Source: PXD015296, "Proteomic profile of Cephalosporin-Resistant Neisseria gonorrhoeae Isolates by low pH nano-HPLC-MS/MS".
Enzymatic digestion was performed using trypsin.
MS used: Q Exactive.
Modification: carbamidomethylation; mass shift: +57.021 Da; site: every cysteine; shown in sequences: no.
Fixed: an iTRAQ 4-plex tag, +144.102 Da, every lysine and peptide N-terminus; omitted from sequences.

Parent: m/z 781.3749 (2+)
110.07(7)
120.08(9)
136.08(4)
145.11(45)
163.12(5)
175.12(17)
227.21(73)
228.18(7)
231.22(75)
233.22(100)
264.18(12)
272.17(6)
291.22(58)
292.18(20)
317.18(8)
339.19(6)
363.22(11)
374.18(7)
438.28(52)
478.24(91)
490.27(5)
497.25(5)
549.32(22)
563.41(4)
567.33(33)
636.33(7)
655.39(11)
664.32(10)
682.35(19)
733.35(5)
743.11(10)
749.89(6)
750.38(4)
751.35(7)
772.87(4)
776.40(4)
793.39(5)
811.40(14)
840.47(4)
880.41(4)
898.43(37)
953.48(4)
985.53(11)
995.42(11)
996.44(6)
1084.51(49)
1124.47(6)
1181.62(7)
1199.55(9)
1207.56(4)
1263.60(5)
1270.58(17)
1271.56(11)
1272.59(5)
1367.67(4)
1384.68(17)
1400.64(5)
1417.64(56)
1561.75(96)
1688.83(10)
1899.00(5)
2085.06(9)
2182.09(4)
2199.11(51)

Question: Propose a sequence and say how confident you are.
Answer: FADWSEDEFK
Match probability: 99%
Other candidates: none in contention

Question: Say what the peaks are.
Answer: {"precursor": 1561.75, "b3": 478.24, "y1": 291.22, "y2": 438.28, "y7": 1084.51, "whole tag": 145.11, "y6": 898.43, "y3": 567.33, "y3-H2O": 549.32, "b1": 292.18, "y4": 682.35, "y9": 1270.58, "y5": 811.40, "a1": 264.18, "b7": 995.42, "b2": 363.22, "b4": 664.32, "imm. F": 120.08, "b5": 751.35, "a4": 636.33, "b8": 1124.47, "y5-H2O": 793.39, "b5-H2O": 733.35}